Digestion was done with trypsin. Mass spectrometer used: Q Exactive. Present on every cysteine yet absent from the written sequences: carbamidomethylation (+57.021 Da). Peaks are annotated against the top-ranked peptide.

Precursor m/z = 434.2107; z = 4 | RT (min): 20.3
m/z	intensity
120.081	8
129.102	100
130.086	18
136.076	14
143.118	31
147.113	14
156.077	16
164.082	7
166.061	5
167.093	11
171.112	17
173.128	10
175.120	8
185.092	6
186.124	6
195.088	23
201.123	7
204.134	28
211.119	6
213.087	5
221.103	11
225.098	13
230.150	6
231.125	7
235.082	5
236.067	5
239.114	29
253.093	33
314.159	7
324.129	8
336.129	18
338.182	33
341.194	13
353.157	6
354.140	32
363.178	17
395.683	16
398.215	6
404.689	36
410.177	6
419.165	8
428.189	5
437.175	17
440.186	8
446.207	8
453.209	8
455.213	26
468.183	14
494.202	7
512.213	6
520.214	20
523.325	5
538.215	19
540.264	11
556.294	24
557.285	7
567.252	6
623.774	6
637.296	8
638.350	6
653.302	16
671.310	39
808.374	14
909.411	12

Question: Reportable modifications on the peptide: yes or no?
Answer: Modifications to report: none.

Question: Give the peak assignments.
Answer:
147.113: y1 +K
204.134: y2 +G
341.194: y3 +H
398.215: y4 +G
167.093: y5(3+) +T
671.310: y7 +DG
808.374: y8 +H
404.689: y8(2+)
909.411: y9 +T
455.213: y9(2+)
540.264: y11(2+) +AV
354.140: b3 +TDH
446.207: b13(3+)
129.102: y1-H2O
130.086: y1-NH3
186.124: y2-H2O
653.302: y7-H2O
395.683: y8-H2O(2+)
336.129: b3-H2O
437.175: b4-H2O
637.296: b6-H2O
143.118: int VA-CO
171.112: int VA
173.128: int TV-CO
195.088: int GH
201.123: int TV
211.119: int HT-CO
221.103: int HT-H2O
225.098: int DH-CO
239.114: int HT
253.093: int DH
338.182: int VTH
353.157: int GTGH
453.209: int VTHD

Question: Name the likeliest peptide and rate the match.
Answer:
1. TDHTTVAVTHDGTGHGK, probability 0.98